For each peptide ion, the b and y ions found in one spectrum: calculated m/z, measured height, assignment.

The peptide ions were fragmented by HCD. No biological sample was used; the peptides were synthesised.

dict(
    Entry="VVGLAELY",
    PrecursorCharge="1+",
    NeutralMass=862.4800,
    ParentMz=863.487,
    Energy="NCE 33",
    x=np.array([256.166,569.329,199.144,295.165,369.250,440.287,182.081,682.413,495.245,424.208,764.419]),
    intensity=np.array([999,450,340,330,280,240,200,90,30,20,20]),
    annotation=["b3","b6","b2","y2","b4","b5","y1","b7","y4","y3","y7"]
)

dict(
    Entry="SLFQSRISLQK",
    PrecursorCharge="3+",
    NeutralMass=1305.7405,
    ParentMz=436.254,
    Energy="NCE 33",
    x=np.array([553.819,147.113,832.468,480.285,201.123,831.505,719.383,416.256,275.171,475.287,959.563,360.195,388.255,610.362,588.372,744.473]),
    intensity=np.array([999,450,450,350,310,230,210,140,100,70,70,50,40,40,30,20]),
    annotation=["y9++","y1","b7","y8++","b2","y7","b6","y7++","y2","y4","y8","b6++","y3","y10++","y5","y6"]
)

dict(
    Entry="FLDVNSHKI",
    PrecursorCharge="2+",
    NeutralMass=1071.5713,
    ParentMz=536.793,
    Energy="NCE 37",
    x=np.array([812.426,132.102,397.256,376.187,925.510,598.331,261.160,260.197,484.288,697.399]),
    intensity=np.array([999,460,410,370,340,320,310,280,270,230]),
    annotation=["y7","y1","y3","b3","y8","y5","b2","y2","y4","y6"]
)

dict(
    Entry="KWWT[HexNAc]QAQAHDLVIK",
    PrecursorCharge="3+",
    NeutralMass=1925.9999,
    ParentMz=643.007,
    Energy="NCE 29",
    x=np.array([147.113,260.197,994.568,472.349,795.472,923.531,501.261,724.435,315.182,359.265,587.376,1122.627,834.412,362.721]),
    intensity=np.array([999,979,679,599,599,480,460,460,400,340,300,300,240,160]),
    annotation=["y1","y2","y9","y4","y7","y8","b3","y6","b2","y3","y5","y10","b12++","y6++"]
)

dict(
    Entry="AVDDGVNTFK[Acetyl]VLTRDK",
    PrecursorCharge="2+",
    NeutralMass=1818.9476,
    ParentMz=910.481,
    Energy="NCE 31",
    x=np.array([1263.706,632.373,901.547,1149.663,825.428,1048.615,710.401,731.441,519.289,458.188,767.915,1419.795,171.113,1649.849,418.241,147.113,286.140,557.257]),
    intensity=np.array([999,759,490,480,470,450,430,400,330,310,240,190,110,100,90,80,70,70]),
    annotation=["y10","y5","y7","y9","y14++","y8","y12++","y6","y4","b5","y13++","y12","b2","y14","y3","y1","b3","b6"]
)

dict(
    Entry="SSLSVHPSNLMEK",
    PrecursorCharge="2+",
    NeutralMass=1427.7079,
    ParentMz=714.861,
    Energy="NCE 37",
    x=np.array([818.408,611.315,147.113,955.467,1022.527,407.196,909.442,276.155,721.355,375.187,175.071,288.155,478.237,634.323,1141.567,520.280,1153.567,1054.535,409.707,474.256,571.287,1282.610,627.829,1254.651]),
    intensity=np.array([999,270,240,210,210,200,200,180,170,160,150,120,110,100,90,80,70,50,30,30,30,30,20,20]),
    annotation=["y7","b6","y1","y8","b10","y3","b9","y2","y6","b4","b2","b3","y8++","y5","y10","y4","b11","y9","y7++","b5","y10++","b12","y11++","y11"]
)

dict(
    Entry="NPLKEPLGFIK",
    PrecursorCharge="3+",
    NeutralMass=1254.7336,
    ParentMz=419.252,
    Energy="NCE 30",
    x=np.array([464.287,147.113,674.424,260.197,577.371,337.715,466.284,407.265,571.353,803.466,582.325,325.187,522.826,931.561,204.136,212.103,232.647,340.192]),
    intensity=np.array([999,270,220,210,140,100,100,80,80,80,60,40,40,40,30,30,20,20]),
    annotation=["y4","y1","y6","y2","y5","y6++","y8++","y3","y10++","y7","b5","b3","y9++","y8","y3++","b2","y4++","b6++"]
)